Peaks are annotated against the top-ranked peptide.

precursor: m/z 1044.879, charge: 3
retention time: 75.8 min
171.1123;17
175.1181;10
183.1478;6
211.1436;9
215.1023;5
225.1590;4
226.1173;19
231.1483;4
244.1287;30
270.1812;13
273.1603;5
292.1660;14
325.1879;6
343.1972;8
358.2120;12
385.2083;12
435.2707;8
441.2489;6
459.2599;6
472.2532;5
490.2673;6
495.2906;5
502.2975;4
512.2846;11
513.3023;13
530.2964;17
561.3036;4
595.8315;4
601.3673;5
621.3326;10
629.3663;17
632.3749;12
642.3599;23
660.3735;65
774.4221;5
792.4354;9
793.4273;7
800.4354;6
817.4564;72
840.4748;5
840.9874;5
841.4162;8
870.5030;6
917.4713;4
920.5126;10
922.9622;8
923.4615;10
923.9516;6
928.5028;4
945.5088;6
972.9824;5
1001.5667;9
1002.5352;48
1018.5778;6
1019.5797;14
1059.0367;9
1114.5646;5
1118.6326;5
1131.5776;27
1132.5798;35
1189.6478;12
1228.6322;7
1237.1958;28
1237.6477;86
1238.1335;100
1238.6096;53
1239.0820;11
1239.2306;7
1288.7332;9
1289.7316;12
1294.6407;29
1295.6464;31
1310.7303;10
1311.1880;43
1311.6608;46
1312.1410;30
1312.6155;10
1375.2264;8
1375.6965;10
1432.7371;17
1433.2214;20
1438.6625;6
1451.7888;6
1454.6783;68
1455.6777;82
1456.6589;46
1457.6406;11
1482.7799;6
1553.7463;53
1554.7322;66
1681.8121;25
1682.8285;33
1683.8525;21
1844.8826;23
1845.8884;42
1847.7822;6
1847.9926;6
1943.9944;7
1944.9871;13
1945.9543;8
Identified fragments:
175.1181  y1
435.2707  y3
621.3326  y5
817.4564  y7
945.5088  y8
1002.5352  y9
1131.5776  y10
1294.6407  y11
1454.6783  y12
1553.7463  y13
1681.8121  y14
841.4162  y14++
1844.8826  y15
922.9622  y15++
1943.9944  y16
171.1123  b2
270.1812  b3
385.2083  b4
513.3023  b5
660.3735  b6
870.5030  b8
1118.6326  b10
1189.6478  b11
1288.7332  b12
1451.7888  b13
800.4354  y7-NH3
928.5028  y8-NH3
1114.5646  y10-NH3
1228.6322  y21-NH3++
495.2906  b5-H2O
642.3599  b6-H2O
632.3749  a6
325.1879  internal QPV
343.1972  internal VDK
358.2120  internal FPL
459.2599  internal PLFT
490.2673  internal VDKF
530.2964  internal PLFTA
629.3663  internal PLFTAV
923.4615  y15++ isotope
1132.5798  y10 isotope
1289.7316  b12 isotope
1295.6464  y11 isotope
1455.6777  y12 isotope
1682.8285  y14 isotope
1845.8884  y15 isotope
1944.9871  y16 isotope
Hits:
1. GLVDKFPLFTAVYKVC[Carbamidomethyl]YEGQPVGEFIR, probability 0.99
Modified residues: carbamidomethylation on C16; Monoisotopic mass: 3131.6154 Da; Backbone bonds with an ion: 20 of 26; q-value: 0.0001; Protein match: Glycerol-3-phosphate dehydrogenase [NAD(+)], cytoplasmic (Gpd1, P13707); Location: 314-340; Organism: Mus musculus; Measured neutral mass: 3131.615 Da; Stretches of unproven order: G1-L2, P7-L8, F9-T10, P21-V22, G23-E24, F25-I26

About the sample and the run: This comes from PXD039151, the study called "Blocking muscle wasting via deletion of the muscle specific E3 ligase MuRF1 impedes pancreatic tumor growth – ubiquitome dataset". Source species: Mus musculus. Recorded for this sample: material: tibialis anterior muscle (pooled); extract: diGly (K-ε-GG) ubiquitin remnant peptide enrichment. Cleaved with trypsin. The instrument was Orbitrap Fusion Lumos, and the fragmentation method was HCD.